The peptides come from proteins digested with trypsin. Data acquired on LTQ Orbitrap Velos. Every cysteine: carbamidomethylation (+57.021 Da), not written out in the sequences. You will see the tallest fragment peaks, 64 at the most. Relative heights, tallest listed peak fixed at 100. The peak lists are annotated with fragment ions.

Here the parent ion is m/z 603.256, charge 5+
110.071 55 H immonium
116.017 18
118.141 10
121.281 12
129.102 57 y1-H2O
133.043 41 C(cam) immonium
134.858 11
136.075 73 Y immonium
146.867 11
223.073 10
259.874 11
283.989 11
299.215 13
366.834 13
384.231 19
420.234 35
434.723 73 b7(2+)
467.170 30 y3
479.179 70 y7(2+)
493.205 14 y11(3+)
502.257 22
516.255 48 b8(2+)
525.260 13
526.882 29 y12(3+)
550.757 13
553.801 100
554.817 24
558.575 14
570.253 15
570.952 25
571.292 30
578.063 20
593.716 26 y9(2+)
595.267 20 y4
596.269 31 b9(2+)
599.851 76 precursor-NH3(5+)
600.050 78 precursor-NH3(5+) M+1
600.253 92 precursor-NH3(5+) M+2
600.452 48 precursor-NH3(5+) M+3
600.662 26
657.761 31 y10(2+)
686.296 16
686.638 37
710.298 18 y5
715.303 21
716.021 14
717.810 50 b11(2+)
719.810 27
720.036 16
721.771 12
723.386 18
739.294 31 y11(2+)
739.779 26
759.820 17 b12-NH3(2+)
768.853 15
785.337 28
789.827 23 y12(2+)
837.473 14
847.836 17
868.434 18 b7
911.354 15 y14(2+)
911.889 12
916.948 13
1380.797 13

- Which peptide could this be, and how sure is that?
  HYRPTVNYCQDTYKNDSCDKCCK
ID confidence: 99%

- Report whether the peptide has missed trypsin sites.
  2, namely after K14 and K20.

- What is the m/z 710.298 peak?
  m/z 710.298 is due to y5, that is, the last 5 residues (DKCCK), charge 1+.